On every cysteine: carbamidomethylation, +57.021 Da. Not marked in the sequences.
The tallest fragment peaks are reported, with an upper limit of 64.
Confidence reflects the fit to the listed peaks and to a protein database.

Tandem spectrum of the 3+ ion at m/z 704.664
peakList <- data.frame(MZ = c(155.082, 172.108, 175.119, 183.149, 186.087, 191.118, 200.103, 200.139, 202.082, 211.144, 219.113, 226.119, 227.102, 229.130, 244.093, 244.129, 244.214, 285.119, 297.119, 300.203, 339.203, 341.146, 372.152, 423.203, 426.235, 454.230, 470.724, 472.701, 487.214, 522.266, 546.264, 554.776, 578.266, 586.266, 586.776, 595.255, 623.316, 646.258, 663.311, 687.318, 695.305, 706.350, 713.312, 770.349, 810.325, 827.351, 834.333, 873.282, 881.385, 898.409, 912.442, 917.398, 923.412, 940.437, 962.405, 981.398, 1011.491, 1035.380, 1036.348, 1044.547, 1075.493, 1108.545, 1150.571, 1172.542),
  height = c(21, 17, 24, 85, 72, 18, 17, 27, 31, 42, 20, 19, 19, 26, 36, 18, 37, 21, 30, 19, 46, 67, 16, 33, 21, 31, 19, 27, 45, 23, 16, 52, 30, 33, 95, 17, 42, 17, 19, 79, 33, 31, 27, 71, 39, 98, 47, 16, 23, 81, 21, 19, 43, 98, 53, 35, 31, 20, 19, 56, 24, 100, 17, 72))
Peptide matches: {"DKNEPENIPLQM(+15.99)TYTM(+15.99)R": "99%"}
PTMs: oxidation on M12 and oxidation on M16
Bond coverage: 11 of 16
Taxon: Entamoeba histolytica
Measured neutral mass: 2110.970 Da
Fragment annotation:
ion	m/z
y1	175.119
y3	423.203
y4	586.266
y5	687.318
y7	962.405
y8	1075.493
y9	1172.542
y9(2+)	586.776
b2	244.129
b4	487.214
b6	713.312
b7	827.351
b8	940.437
b8(2+)	470.724
b10	1150.571
y4-64	522.266
y4-17(2+)	285.119
y5-64	623.316
y6-64	770.349
y7-64	898.409
y7-18(2+)	472.701
y8-64	1011.491
y9-64	1108.545
y9-64(2+)	554.776
y9-17(2+)	578.266
b2-18	226.119
b2-17	227.102
b3-17	341.146
b6-18	695.305
b7-17	810.325
b8-17	923.412
a8	912.442
internal IP-28	183.149
internal IP	211.144
internal NE	244.093
internal PLQ	339.203
internal PENI	454.230

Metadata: Biological source: Entamoeba histolytica HM-1:IMSS. DSP crosslinking, anti-HA agarose immunoprecipitation, HA-peptide elution; SP3 cleanup, reduction/alkylation, on-bead trypsin digestion; nanoLC C18 reverse-phase, Orbitrap Fusion Lumos DDA with HCD; Mascot/Scaffold search. Recorded for this sample: strain: HM-1:IMSS; material: trophozoites; genotype: HA-EhRacM overexpression; treatment: DSP crosslinking; medium: BIS medium; extract: anti-HA co-immunoprecipitation eluate. Protease: trypsin. The mass spectrometer used for acquisition was Orbitrap Fusion Lumos.